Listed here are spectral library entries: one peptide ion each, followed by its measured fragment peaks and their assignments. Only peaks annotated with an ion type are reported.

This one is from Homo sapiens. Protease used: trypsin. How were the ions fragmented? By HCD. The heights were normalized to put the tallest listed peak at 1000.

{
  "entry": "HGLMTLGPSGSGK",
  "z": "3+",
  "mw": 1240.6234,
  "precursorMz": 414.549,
  "mz_values": [104.053,110.071,129.102,130.086,147.113,195.087,261.629,266.639,290.161,291.166,308.170,348.187,435.219,439.212,522.249,532.272,540.258,589.293],
  "intensity_values": [76,1000,628,392,429,197,75,304,79,144,299,173,392,181,450,300,395,375],
  "ion": ["imm M","imm H","y1-H2O","y1-NH3","y1","b2","b5-H2O++","y6++","b3-H2O","y3","b3","y4","y5","b4","b5-H2O","y6","b5","y7"]
}
Confidence in the match: very strong, 99%

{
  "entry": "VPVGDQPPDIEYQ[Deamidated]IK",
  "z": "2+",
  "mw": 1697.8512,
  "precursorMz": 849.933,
  "mz_values": [129.102,130.086,136.076,147.113,169.133,197.128,254.149,260.197,293.111,296.196,301.114,353.217,369.177,371.228,389.237,400.181,468.245,497.235,552.295,568.308,596.303,681.343,791.886,792.383,794.427,800.398,800.899,841.416,905.443,909.446,1006.510,1085.539,1086.543,1103.560,1147.557,1214.599,1231.616,1403.666,1439.649,1440.659,1502.748],
  "intensity_values": [64,54,121,141,238,390,54,142,56,85,44,58,206,51,40,63,166,209,202,112,250,60,38,44,81,351,402,95,81,41,165,41,45,1000,141,141,87,293,50,61,98],
  "ion": ["y1-H2O","y1-NH3","imm Y","y1","a2","b2","int PVG","y2","int EY","b3","int GDQ","b4","int PVGD","y3-H2O","y3","int VGDQ","b5","int PVGDQ","y4","a6","b6","y5","y14-NH3++","y14-NH3++ 13C","y6","y14++","y14++ 13C","p-NH3++","b9","y7","y8","y9-H2O","y9-NH3","y9","b11","y10-NH3","y10","y12","b13","b13 13C","y13"]
}
Confidence in the match: very strong, 99%

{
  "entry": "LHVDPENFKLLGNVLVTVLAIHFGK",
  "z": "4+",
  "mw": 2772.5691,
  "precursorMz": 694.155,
  "mz_values": [110.071,120.081,129.102,172.071,199.180,201.122,204.134,223.155,227.176,251.150,350.219,351.201,384.224,465.245,488.261,493.293,597.325,601.346,653.860,672.385,730.879,739.395,780.417,785.468,788.926,845.471,884.530,936.522,952.455,985.586,1084.654],
  "intensity_values": [931,472,287,164,540,161,140,88,185,686,242,258,134,241,443,108,70,295,116,587,388,563,248,881,1000,305,314,141,205,828,557],
  "ion": ["imm H","imm F","y1-H2O","int GN","int LL-CO","y5+++","y2","a2","int LL","b2","b3","y3","int LGNV","b4","y4","y9++","b10++","y5","b11++","y6","b13-NH3++","b13++","b14-NH3++","y7","b14++","b15++","y8","b17-H2O++","b8","y9","y10"]
}
Confidence in the match: strong, 90%